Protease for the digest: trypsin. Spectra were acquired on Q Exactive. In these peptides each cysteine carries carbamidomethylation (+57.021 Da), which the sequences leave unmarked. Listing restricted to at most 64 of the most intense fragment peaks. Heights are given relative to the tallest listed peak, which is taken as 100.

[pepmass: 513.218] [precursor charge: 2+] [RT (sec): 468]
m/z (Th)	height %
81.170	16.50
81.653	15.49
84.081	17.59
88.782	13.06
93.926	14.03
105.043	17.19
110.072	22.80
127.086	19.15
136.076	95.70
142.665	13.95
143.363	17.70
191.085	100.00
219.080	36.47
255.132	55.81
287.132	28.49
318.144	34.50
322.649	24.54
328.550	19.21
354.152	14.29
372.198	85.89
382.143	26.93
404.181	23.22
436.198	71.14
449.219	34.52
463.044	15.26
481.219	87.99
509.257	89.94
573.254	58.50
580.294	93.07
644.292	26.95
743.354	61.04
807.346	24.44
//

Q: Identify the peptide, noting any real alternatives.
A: M[Oxidation]AYAHGM[Oxidation]GR (prob. 99%)

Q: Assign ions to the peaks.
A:
110.07: H immonium
136.08: Y immonium
191.09: a2
219.08: b2
255.13: y5-CH4SO++
287.13: y5++
318.14: b3-CH4SO
322.65: y6++
354.15: a3
372.20: y4-CH4SO
382.14: b3
404.18: y7++
436.20: y4
481.22: prec-CH4SO++
509.26: y5-CH4SO
573.25: y5
580.29: y6-CH4SO
644.29: y6
743.35: y7-CH4SO
807.35: y7

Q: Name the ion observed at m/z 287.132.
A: You are looking at y5++ at m/z 287.132, which corresponds to the last 5 residues (HGMGR), charge 2+.

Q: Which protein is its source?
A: Failed axon connections-like protein (MEDL_20748, A0A8S3RMT6), residues 117 to 125.

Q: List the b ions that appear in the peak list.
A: b2 and b3.

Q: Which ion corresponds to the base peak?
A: The ion a2 gives the peak at m/z 191.085; it corresponds to the first 2 residues (MA), charge 1+, minus CO.